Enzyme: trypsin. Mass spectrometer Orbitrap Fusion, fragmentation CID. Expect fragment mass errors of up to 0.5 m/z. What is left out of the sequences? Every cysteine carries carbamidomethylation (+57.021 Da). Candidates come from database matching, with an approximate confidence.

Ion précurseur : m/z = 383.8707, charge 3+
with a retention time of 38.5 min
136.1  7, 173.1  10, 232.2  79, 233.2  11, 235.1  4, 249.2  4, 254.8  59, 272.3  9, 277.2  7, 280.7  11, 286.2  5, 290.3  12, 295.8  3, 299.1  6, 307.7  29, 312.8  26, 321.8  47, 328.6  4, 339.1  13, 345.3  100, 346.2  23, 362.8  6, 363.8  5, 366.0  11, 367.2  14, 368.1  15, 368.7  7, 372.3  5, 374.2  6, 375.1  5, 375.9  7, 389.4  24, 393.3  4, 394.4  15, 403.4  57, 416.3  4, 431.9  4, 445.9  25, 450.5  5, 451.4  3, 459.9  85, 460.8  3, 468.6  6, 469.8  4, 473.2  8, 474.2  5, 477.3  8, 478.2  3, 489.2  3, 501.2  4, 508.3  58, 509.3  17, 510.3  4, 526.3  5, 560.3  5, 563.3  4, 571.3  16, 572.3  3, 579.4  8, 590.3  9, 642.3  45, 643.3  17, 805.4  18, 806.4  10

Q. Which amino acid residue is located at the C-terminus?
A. R, that is, arginine.

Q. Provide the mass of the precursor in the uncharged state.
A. 1148.590 Da, where the mass equals 3 times (m/z − 1.00728).

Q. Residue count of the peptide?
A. Residues: 11.

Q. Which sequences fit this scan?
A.
  SAHGAFAYLGR, probability 98%

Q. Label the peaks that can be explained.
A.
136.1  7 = Y immonium, 173.1  10 = y3²⁺, 232.2  79 = y2, 233.2  11 = none, 235.1  4 = none, 249.2  4 = none, 254.8  59 = y4²⁺, 272.3  9 = none, 277.2  7 = none, 280.7  11 = none, 286.2  5 = b6²⁺, 290.3  12 = y5²⁺, 295.8  3 = none, 299.1  6 = none, 307.7  29 = none, 312.8  26 = b7-H2O²⁺, 321.8  47 = b7²⁺, 328.6  4 = none, 339.1  13 = none, 345.3  100 = y3, 346.2  23 = none, 362.8  6 = none, 363.8  5 = none, 366.0  11 = none, 367.2  14 = none, 368.1  15 = none, 368.7  7 = none, 372.3  5 = none, 374.2  6 = none, 375.1  5 = none, 375.9  7 = none, 389.4  24 = none, 393.3  4 = none, 394.4  15 = b8-H2O²⁺, 403.4  57 = b8²⁺, 416.3  4 = none, 431.9  4 = none, 445.9  25 = none, 450.5  5 = none, 451.4  3 = none, 459.9  85 = b9²⁺, 460.8  3 = none, 468.6  6 = none, 469.8  4 = none, 473.2  8 = none, 474.2  5 = none, 477.3  8 = none, 478.2  3 = none, 489.2  3 = none, 501.2  4 = none, 508.3  58 = y4, 509.3  17 = y4 M+1, 510.3  4 = none, 526.3  5 = none, 560.3  5 = none, 563.3  4 = none, 571.3  16 = b6, 572.3  3 = b6 M+1, 579.4  8 = y5, 590.3  9 = none, 642.3  45 = b7, 643.3  17 = b7 M+1, 805.4  18 = b8, 806.4  10 = b8 M+1

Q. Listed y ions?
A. y2, y3, y4 and y5.

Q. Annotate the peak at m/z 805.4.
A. m/z 805.4 is identified as b8, representing the first 8 residues (SAHGAFAY), charge 1+.

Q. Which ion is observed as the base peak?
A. The peak at m/z 345.3 is the ion y3, which here means the last 3 residues (LGR), charge 1+.

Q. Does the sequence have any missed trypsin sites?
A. It has none.